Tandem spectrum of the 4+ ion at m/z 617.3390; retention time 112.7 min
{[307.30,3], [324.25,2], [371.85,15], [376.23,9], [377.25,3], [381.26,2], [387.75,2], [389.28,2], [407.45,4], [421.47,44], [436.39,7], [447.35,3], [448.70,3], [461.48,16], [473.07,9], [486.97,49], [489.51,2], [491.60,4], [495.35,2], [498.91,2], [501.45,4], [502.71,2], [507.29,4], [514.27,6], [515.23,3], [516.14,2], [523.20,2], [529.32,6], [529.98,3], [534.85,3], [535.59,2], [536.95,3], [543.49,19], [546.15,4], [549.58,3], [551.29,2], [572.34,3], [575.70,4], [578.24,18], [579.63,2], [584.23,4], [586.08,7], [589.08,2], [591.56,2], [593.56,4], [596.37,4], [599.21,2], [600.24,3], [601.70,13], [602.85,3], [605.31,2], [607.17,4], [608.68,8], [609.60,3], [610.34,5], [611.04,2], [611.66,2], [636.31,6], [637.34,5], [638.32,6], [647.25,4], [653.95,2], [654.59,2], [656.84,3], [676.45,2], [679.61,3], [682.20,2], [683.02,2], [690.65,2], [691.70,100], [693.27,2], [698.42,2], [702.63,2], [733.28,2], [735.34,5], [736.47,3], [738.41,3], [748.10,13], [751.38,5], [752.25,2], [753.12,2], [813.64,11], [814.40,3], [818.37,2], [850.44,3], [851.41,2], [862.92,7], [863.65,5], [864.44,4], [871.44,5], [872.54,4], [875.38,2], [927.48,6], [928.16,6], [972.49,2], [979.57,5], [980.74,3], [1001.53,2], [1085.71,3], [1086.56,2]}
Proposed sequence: (+229.16)-M(+15.99)HVEVMIPVLAHEVEMK(+229.16)
Conf.: confident
Calculated monoisotopic mass: 2465.3250 Da | Explained intensity: 53% | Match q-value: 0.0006 | From protein: Pyruvate, phosphate dikinase (PPDK, A0SNX6) | Precursor neutral mass: 2465.327 Da | Residues whose order the peaks leave open: M1-H2, V3-E4, P8-E13
Marked peaks: 371.85 = b4++, 376.23 = y1, 421.47 = b5++, 461.48 = y10+++, 486.97 = b6++, 507.29 = y2, 514.27 = b2, 543.49 = b7++, 578.24 = b13+++, 636.31 = y3, 691.70 = y10++, 735.34 = y4, 736.47 = y4 13C, 748.10 = y11++, 813.64 = y12++

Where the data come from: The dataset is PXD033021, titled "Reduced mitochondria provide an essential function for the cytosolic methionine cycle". Derived from Paratrimastix pyriformis. Recorded for this sample: material: cells; tmt channels: differential centrifugation subcellular fractions (LOPIT). The digestion used trypsin. Instrument and fragmentation method: Orbitrap Fusion, CID. Expect fragment mass errors of up to 0.5 m/z.